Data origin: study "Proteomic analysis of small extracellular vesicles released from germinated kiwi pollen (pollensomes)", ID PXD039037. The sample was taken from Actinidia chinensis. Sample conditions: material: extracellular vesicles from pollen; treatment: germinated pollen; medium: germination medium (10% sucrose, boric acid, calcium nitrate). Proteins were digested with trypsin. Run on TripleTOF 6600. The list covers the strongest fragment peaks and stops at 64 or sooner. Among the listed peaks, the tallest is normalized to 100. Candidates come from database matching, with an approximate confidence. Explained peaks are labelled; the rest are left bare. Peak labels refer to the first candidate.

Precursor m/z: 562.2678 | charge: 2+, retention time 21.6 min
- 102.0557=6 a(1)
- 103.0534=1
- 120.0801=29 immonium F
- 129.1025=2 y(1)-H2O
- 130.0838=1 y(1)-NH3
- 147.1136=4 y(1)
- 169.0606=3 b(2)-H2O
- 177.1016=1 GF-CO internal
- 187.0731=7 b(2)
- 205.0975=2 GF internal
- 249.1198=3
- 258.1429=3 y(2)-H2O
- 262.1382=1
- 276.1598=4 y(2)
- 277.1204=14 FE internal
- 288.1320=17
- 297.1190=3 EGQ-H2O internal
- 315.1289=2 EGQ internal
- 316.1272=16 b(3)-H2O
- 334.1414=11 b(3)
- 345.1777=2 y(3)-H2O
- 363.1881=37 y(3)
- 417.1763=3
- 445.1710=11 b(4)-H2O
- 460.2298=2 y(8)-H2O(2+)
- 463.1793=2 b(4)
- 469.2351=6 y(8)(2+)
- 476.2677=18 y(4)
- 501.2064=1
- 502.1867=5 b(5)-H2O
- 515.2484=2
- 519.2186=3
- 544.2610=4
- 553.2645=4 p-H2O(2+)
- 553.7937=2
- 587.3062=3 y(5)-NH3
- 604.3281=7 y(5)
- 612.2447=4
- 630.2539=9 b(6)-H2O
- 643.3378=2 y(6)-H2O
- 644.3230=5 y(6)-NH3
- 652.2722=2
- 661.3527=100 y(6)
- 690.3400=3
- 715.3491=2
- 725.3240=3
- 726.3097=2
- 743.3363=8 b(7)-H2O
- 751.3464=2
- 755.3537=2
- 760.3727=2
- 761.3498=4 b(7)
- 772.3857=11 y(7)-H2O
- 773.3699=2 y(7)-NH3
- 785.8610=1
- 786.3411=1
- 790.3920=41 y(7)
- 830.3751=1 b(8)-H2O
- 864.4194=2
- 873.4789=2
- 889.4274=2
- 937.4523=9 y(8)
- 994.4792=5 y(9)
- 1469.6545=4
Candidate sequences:
1. EGFEGQISEK: firm, 99%
Chemical formula: C48H74N12O19 | Error: +1.5 ppm | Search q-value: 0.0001 | Residues whose order the peaks leave open: none